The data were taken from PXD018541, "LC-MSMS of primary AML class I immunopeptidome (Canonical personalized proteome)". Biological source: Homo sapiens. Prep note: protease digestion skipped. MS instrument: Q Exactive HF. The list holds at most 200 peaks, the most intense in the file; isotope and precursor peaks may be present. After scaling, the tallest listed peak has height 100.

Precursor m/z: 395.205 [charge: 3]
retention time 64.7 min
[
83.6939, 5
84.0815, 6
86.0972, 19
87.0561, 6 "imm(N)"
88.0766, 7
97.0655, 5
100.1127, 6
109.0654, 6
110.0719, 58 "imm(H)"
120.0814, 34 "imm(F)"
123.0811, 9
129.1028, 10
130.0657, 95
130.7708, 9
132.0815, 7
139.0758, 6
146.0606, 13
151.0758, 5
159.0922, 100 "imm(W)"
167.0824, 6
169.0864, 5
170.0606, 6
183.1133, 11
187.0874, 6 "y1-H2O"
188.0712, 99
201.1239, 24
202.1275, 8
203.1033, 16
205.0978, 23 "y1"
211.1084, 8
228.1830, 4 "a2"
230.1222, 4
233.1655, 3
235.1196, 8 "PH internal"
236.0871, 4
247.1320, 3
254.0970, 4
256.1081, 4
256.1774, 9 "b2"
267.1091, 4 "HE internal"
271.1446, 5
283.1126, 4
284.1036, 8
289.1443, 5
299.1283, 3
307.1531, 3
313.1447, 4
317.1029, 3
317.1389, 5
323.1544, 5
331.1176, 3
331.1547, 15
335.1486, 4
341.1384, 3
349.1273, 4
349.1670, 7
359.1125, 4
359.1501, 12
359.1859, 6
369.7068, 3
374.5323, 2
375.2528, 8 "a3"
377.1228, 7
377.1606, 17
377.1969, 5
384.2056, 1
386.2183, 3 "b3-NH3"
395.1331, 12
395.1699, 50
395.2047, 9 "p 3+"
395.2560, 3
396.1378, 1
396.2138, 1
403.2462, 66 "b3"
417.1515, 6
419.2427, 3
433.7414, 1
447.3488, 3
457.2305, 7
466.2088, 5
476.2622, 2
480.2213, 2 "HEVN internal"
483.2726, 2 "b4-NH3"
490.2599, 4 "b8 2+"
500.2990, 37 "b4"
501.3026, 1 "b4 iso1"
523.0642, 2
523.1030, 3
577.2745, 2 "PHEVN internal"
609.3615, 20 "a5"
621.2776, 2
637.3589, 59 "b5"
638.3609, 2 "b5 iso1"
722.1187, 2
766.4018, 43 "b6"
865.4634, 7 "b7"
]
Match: RVFPHEVNW
ID confidence: 99%
PTMs: none | Monoisotopic mass: 1182.5934 Da | Source protein: General transcription factor 3C polypeptide 1 (GTF3C1, Q12789) | Position in protein: 2095-2103 | Precursor neutral mass: 1182.593 Da | Order taken from the database: R1-V2